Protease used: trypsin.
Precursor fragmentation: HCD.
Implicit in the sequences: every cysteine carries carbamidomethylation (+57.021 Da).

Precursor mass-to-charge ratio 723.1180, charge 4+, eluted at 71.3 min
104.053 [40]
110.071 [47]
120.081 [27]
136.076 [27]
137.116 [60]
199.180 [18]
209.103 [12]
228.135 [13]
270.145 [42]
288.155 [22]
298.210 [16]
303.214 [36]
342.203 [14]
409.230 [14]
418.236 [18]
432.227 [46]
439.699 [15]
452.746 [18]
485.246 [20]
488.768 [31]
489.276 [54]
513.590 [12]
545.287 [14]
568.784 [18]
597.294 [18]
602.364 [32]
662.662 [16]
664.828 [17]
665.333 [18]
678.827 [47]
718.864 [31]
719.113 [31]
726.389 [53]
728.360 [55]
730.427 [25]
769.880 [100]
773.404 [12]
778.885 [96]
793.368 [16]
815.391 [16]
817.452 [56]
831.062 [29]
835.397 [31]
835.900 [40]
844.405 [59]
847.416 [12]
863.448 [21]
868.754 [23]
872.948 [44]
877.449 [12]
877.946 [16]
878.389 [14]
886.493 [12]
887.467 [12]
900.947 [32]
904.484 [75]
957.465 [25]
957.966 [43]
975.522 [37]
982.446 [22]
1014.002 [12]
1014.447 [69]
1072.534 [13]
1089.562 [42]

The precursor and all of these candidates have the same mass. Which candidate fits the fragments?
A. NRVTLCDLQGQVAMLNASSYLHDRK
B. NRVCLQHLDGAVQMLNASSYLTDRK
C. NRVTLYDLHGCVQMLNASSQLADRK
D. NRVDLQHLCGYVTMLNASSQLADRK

D: NRVDLQHLCGYVTMLNASSQLADRK. Ion types: b and y; matched: 4 for A, 6 for B, 18 for C and 29 for D.

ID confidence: 0.99
What each peak is: imm(M) = 104.053, imm(H) = 110.071, imm(Y) = 136.076, internal LN = 228.135, y2 = 303.214, y7(2+) = 409.230, y3 = 418.236, b7(2+) = 432.227, y8(2+) = 452.746, b4 = 485.246, b8(2+) = 488.768, y4 = 489.276, y10(2+) = 545.287, b9(2+) = 568.784, b10(2+) = 597.294, y5 = 602.364, b17(3+) = 662.662, b11(2+) = 678.827, precursor-17(4+) = 718.864, precursor-17(4+)+i = 719.113, b6 = 726.389, b12(2+) = 728.360, y6 = 730.427, b13-18(2+) = 769.880, b13(2+) = 778.885, y7 = 817.452, b14-18(2+) = 835.397, b14-17(2+) = 835.900, b14(2+) = 844.405, b7 = 863.448, y16(2+) = 877.449, y16(2+)+i = 877.946, b15(2+) = 900.947, y8 = 904.484, y17(2+) = 957.465, b16(2+) = 957.966, y9 = 975.522, y18(2+) = 1014.002, y10-17 = 1072.534, y10 = 1089.562